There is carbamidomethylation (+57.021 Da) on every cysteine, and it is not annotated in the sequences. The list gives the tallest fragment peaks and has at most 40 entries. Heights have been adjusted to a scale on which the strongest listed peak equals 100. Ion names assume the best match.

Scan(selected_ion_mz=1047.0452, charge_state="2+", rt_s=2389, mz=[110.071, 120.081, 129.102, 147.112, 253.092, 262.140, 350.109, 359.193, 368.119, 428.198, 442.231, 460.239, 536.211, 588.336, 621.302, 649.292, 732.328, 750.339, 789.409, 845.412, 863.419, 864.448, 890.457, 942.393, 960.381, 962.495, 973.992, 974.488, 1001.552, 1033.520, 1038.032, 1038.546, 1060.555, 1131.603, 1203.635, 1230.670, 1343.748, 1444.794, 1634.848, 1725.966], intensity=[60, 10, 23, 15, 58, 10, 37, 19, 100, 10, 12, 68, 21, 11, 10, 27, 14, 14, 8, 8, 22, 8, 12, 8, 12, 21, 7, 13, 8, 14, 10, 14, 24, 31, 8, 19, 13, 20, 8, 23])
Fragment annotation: 110.071 immonium H, 129.102 y1-H2O+, 147.112 y1+, 253.092 b2+, 262.140 y2+, 350.109 b3-H2O+, 359.193 internal-GLTS, 368.119 b3+, 442.231 y4-H2O+, 460.239 y4+, 536.211 b5+, 588.336 y5+, 621.302 a6+, 649.292 b6+, 732.328 b7-H2O+, 750.339 b7+, 789.409 y7+, 845.412 b8-H2O+, 863.419 b8+, 890.457 y8+, 962.495 b9+, 973.992 b19++, 974.488 b19++ iso1, 1033.520 b10+, 1038.032 precursor-H2O++, 1060.555 y10+, 1131.603 y11+, 1203.635 b12+, 1230.670 y12+, 1343.748 y13+, 1444.794 y14+, 1725.966 y17+
Top hit: HDDPALTLVAGLTSNKPTDK
Match probability: 99%
Modifications: none
Chemical formula: C90H149N25O32
Calculated mass: 2092.0800 Da
Precursor error: -2.0 ppm
Share of listed intensity explained: 91%
Backbone bonds with an ion: 14 of 19
From protein: Pyridoxal-dependent decarboxylase domain-containing protein 1 (PDXDC1, Q6P996)
Protein positions: 316-335
Organism: Homo sapiens
Order not fixed by the main ion series: H1-D2, P4-A5, G11-L12, S14-N15, P17-T18

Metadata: Sample organism: Homo sapiens. The fragments were produced by HCD.